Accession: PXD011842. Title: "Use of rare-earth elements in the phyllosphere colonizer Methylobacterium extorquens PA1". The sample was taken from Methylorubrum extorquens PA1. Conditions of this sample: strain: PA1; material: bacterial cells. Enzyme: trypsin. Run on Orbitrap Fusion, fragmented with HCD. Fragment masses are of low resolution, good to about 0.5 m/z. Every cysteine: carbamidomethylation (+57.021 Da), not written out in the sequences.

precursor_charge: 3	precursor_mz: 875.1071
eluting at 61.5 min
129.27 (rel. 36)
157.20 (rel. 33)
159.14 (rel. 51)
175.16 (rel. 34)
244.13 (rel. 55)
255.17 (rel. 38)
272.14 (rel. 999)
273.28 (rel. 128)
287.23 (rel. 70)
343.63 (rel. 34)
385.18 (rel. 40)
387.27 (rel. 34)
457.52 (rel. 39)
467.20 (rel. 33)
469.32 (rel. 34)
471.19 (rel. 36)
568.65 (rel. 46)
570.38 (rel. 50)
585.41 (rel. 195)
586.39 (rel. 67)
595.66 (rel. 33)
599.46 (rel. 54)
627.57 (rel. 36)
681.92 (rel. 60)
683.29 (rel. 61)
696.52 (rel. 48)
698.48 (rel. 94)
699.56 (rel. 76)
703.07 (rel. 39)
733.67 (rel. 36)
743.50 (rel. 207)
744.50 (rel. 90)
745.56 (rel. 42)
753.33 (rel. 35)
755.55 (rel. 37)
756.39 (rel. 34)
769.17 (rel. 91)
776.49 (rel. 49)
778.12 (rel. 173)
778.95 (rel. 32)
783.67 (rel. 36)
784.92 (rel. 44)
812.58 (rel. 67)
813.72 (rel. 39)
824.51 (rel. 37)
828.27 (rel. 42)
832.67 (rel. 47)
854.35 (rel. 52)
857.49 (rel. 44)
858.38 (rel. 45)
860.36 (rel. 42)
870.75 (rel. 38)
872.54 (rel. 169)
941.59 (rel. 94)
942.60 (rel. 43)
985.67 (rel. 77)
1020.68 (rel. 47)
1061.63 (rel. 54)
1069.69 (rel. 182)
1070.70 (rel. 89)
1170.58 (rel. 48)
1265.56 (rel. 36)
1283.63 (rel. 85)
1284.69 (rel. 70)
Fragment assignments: 175.16 = y1; 272.14 = y2; 387.27 = y3; 585.41 = y5; 743.50 = y7; 872.54 = y8; 985.67 = y9; 778.12 = y16^2; 599.46 = b5; 698.48 = b6; 755.55 = b7; 941.59 = b8; 1069.69 = b9; 157.20 = y1-H2O; 769.17 = y16-H2O^2; 159.14 = Imm-W; 586.39 = y5 isotope; 744.50 = y7 isotope; 942.60 = b8 isotope; 1070.70 = b9 isotope
Best candidate: KIEEVVGWQPGTEGGALEGTPTDPR [99%]
Chemical formula: C114H179N31O40
Monoisotopic mass: 2622.2926 Da
Precursor mass error: +2.6 ppm
Explained intensity: 57%
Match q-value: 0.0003
Measured neutral mass: 2622.299 Da